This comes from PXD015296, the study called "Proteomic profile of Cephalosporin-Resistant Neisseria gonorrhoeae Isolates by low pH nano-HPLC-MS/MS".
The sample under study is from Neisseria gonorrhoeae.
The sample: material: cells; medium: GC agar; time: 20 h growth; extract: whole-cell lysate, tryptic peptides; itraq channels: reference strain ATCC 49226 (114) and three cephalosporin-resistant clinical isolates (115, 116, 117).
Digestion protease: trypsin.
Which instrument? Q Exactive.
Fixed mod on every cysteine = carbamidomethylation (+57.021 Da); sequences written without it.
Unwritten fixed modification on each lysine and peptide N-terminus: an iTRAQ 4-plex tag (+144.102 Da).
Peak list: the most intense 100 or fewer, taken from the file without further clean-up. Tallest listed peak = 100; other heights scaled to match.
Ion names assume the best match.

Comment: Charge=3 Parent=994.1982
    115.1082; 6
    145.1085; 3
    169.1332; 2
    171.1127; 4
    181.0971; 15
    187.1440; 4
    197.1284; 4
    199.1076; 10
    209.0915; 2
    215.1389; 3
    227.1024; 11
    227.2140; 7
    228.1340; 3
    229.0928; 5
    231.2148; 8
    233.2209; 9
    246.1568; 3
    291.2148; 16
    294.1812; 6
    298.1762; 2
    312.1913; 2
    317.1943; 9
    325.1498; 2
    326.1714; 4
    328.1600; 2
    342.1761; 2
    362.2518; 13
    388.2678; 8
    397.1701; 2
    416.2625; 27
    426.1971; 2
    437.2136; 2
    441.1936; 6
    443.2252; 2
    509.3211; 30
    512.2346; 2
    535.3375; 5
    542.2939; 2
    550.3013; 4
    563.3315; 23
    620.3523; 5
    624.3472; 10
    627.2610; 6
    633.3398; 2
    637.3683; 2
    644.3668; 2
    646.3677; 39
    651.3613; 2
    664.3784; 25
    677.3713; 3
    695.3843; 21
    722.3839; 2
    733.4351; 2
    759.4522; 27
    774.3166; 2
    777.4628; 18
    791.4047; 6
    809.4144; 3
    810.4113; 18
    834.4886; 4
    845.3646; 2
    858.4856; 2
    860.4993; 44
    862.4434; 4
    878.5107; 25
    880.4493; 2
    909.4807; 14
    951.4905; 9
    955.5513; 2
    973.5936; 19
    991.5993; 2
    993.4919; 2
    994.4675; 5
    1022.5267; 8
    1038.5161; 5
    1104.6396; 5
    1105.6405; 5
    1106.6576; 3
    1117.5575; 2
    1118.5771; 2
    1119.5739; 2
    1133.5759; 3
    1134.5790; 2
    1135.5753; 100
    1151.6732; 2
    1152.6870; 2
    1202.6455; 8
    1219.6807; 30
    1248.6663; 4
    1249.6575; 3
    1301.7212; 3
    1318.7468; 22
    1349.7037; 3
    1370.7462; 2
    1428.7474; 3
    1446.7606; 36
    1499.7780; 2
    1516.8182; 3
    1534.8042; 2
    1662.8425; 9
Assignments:
- 291.2148: y1
- 362.2518: y2
- 509.3211: y3
- 624.3472: y4
- 695.3843: y5
- 810.4113: y6
- 909.4807: y7
- 1038.5161: y8
- 1135.5753: y9
- 1248.6663: y10
- 1349.7037: y11
- 1446.7606: y12
- 1662.8425: y14
- 246.1568: b1
- 317.1943: b2
- 416.2625: b3
- 563.3315: b4
- 664.3784: b5
- 777.4628: b6
- 878.5107: b7
- 991.5993: b8
- 1219.6807: b10
- 1318.7468: b11
- 677.3713: y5-H2O
- 1117.5575: y9-H2O
- 1428.7474: y12-H2O
- 646.3677: b5-H2O
- 759.4522: b6-H2O
- 860.4993: b7-H2O
- 1202.6455: b10-NH3
- 1301.7212: b11-NH3
- 1516.8182: b13-H2O
- 388.2678: a3
- 535.3375: a4
- 171.1127: internal AV
- 181.0971: internal PT-H2O
- 187.1440: internal TI-CO
- 197.1284: internal TI-H2O
- 199.1076: internal PT
- 209.0915: internal EP-H2O
- 215.1389: internal TI
- 227.1024: internal EP
- 228.1340: internal LN
- 229.0928: internal NN
- 294.1812: internal PTL-H2O
- 312.1913: internal PTL
- 326.1714: internal PEV
- 328.1600: internal NNV
- 342.1761: internal LNN
- 443.2252: internal TLNN
- 512.2346: internal PEVDA
- 627.2610: internal PEVDAD
- 145.1085: tag ion
- 115.1082: reporter ion
Peptide: TAVFTITLNNVSEPTLPEVDADFAK
Probability: 0.99
PTMs: only the fixed ones | Precursor error: +1.4 ppm | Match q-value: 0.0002 | Protein match: Trigger factor (tig, Q5F915) | Protein positions: 231-255 | Stretches of unproven order: S12-E13